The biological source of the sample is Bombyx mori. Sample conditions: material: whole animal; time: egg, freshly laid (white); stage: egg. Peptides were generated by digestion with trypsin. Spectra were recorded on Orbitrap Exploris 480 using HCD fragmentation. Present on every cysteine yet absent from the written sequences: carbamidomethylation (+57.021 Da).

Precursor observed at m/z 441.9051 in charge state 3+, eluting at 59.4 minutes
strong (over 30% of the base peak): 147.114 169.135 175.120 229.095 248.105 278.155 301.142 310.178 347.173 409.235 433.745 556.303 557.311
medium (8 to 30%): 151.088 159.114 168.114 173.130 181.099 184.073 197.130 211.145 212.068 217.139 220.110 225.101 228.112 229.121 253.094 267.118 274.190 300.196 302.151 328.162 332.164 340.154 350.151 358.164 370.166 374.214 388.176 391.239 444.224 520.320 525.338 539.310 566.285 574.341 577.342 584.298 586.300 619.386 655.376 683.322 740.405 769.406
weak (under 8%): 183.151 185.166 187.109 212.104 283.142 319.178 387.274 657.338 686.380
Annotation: 147.114 [y(1)], 278.155 [y(2)], 300.196 [internal SVI], 301.142 [b(2)], 370.166 [b(3)-H2O], 374.214 [y(3)-NH3], 388.176 [b(3)], 391.239 [y(3)], 556.303 [a(5)], 566.285 [b(5)-H2O], 577.342 [y(5)], 584.298 [b(5)], 740.405 [y(6)]
Top hit: (+26.02)-HHSPVYSVIMK (0.75)